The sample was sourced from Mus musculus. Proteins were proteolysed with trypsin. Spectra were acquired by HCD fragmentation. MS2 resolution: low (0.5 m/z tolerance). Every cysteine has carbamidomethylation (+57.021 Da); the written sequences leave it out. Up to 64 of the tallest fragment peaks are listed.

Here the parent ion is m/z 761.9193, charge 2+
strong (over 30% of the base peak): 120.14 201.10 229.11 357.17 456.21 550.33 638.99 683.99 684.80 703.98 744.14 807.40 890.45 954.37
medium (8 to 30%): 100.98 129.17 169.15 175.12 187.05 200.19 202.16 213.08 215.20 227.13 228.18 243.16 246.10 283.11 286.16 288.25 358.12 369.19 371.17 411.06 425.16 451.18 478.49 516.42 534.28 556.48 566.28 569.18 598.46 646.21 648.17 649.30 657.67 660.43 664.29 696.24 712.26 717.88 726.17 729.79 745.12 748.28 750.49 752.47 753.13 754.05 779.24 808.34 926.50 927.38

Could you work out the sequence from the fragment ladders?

Charge 2+ and m/z 761.9193 put the neutral mass of the precursor at 1521.824 Da.

For the y series, read from the C-terminus and start from water plus a proton (19.018):
y1 175.12: +156.10 = R
y2 288.25: +113.13 = L/I
y3 451.18: +162.93 = Y
y4 550.33: +99.15 = V
y6 750.49: +200.16 = a gap that may be A + E, or L/I + S, or T + V (this step gives no order)
y7 807.40: +56.91 = G
y8 954.37: +146.97 = a mass that would fit F, or M(+15.99)
Between the last y ion and the whole peptide (MH+): 568.46 = a gap that this step does not resolve

b series from the N-terminal end, starting value H+ (1.007):
b2 229.11: +228.10 = a gap that may be D + L/I, or E + V, or M + P, or N + N (this step gives no order)
b3 357.17: +128.06 = K/Q
b4 456.21: +99.04 = V
b5 569.18: +112.97 = L/I

From these steps alone: [228.10](K/Q)VL[146.97]G[200.16]VYLR. L is written for L/I.

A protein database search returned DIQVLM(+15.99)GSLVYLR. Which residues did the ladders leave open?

DI weighs 228.111, for the gap of 228.10.
M(+15.99) weighs 147.035, for the gap of 146.97.
SL weighs 200.116, for the gap of 200.16.
Peptide mass: 1521.823 Da (calculated).

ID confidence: confident
Ion assignments: b3 at 357.17, y7 at 807.40, a2 at 201.10, b4 at 456.21, y8 at 954.37, y4 at 550.33, b2 at 229.11, y3 at 451.18, y1 at 175.12, y7 M+1 at 808.34, b3 M+1 at 358.12, y2 at 288.25, b5 at 569.18, y6 at 750.49, precursor-H2O 2+ at 753.13, y9 2+ at 534.28